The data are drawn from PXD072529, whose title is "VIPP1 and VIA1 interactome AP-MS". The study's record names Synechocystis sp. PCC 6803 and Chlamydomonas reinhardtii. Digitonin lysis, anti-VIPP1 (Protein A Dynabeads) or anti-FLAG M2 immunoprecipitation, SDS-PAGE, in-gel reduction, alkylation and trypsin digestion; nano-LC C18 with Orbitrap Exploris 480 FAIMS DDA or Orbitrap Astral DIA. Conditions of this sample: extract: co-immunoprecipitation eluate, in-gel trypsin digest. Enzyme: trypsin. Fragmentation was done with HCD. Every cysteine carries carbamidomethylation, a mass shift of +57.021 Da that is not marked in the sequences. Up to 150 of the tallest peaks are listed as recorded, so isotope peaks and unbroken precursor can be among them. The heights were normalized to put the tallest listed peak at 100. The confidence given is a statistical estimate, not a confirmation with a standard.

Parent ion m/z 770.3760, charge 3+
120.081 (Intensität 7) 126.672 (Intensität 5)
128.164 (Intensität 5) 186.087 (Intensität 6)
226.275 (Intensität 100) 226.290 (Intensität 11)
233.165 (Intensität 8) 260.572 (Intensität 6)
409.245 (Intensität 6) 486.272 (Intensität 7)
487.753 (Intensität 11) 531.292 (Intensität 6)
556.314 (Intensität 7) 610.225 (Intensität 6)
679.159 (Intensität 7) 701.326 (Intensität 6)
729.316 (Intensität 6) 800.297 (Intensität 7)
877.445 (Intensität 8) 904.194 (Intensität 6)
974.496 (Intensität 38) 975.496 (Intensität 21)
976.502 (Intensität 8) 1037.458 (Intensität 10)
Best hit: FIGNVFDDELGQPGTYFYVK
Chance of being right: 90%
Mods: none | Chemical formula: C110H153N23O32 | Calculated mass: 2308.1052 Da | Precursor error: +0.4 ppm | Bond coverage: 6 of 19 | Organism: Chlamydomonas reinhardtii | Order not fixed by the main ion series: F1-V5, F6-E9, L10-Q12, G14-Y16, Y18-K20
Fragment assignments: immonium F (120.081), a2 (233.165), y3 (409.245), y8++ (487.753), b5 (531.292), y4 (556.314), y7 (877.445), y8 (974.496), y8 M+1 (975.496), y8 M+2 (976.502), b9 (1037.458)